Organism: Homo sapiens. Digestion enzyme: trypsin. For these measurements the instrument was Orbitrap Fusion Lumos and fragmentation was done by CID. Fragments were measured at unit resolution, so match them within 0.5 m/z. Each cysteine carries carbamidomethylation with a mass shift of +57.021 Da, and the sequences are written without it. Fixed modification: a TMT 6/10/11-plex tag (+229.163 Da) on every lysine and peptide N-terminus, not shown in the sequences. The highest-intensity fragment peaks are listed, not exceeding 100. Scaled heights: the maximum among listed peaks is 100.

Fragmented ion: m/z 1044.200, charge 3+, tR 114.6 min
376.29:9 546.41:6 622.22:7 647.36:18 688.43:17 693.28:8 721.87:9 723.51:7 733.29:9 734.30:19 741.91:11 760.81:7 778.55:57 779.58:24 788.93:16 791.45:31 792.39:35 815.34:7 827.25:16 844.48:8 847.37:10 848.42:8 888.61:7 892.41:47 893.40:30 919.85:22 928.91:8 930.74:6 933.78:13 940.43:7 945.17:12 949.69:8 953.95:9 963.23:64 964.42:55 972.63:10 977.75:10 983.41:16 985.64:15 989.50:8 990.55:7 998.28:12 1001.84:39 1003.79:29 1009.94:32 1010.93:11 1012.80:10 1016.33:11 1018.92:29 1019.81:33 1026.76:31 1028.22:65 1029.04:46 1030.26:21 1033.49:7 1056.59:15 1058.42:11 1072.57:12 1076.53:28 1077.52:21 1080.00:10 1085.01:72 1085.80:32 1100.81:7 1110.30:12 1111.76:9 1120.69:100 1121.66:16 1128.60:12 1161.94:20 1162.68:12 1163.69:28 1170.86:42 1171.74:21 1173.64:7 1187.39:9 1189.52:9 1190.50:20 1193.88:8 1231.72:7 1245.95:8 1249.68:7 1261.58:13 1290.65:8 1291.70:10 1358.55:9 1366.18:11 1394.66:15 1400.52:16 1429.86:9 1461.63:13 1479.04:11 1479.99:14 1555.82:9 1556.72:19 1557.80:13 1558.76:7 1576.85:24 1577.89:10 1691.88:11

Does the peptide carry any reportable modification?
The answer is no.

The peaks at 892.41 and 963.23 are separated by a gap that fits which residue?
The residue matching the gap of 70.82 is alanine (A), residue mass 71.04.

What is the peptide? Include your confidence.
AIHTAPVATMAFDPTSTLLATGGCDGAVR
ID confidence: very strong

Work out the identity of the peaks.
y_7 = 734.30; y_8 +G = 791.45; y_9 +T = 892.41; y_10 +A = 963.23; y_11 +L = 1076.53; y_12 +L = 1189.52; b_5 = 723.51; b_9^2 = 546.41; b_11^2 +MA = 647.36; b_13 +FD = 1555.82; b_13^2 = 778.55; b_14^2 +P = 827.25; b_18^2 = 1028.22; b_19^2 +L = 1085.01; b_21^2 +AT = 1170.86; b_28^2 = 1479.04; y_11-H2O = 1058.42; b_8-H2O = 972.63; y_13 or y_26^2 = 1290.65; y_9 iso1 = 893.40; y_11 iso1 = 1077.52

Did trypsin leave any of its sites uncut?
Missed sites: 0.

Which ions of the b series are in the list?
b5, b9, b11, b13, b14, b18, b19, b21 and b28.